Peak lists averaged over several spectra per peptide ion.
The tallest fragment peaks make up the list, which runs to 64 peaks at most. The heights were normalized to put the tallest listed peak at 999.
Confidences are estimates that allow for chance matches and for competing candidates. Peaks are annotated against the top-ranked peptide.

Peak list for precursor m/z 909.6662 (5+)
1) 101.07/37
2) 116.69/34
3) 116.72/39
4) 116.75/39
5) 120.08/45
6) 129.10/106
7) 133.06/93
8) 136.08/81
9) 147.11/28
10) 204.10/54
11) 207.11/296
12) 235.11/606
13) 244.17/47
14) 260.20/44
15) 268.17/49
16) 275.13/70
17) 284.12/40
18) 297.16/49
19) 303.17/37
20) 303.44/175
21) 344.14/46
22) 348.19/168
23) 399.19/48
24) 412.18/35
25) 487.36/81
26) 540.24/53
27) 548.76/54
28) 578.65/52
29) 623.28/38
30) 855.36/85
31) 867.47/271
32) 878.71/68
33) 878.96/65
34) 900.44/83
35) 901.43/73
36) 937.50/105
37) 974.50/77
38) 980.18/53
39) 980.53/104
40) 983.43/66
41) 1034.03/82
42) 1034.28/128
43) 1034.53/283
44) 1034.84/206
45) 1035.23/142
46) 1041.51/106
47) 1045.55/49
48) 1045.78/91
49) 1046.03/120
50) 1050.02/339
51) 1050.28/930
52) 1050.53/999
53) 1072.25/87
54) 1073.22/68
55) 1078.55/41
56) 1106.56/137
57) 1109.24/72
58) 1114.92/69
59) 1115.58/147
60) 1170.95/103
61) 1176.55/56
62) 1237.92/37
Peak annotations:
147.11,y1
260.20,y2
487.36,y4
867.47,y15++
578.65,y15+++
937.50,y25+++
980.18,y26+++
1114.92,y29+++
1170.95,y31+++
235.11,b2
348.19,b3
129.10,y1-H2O
207.11,a2
268.17,int IPG
284.12,int PGE
297.16,int PAQ
344.14,int EN[Deamidated]V
412.18,int PGEQ
540.24,int PGEQQ
101.07,imm Q
120.08,imm F
136.08,imm Y
980.53,y26+++ M+1
Candidate peptides:
1. SFIPGEQQM[Oxidation]PAQLYQSPTGHELEIIPLSDISRFSEN[Deamidated]VKLK [0.90]
Monoisotopic mass: 4543.2945 Da
Share of listed intensity explained: 32%
Residues whose order the peaks leave open: S1-F2, P4-M9, P10-A11, Q12-Y14, S16-I25, P26-N36, V37-K38

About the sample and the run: The analysed material came from Escherichia coli. These are HCD spectra.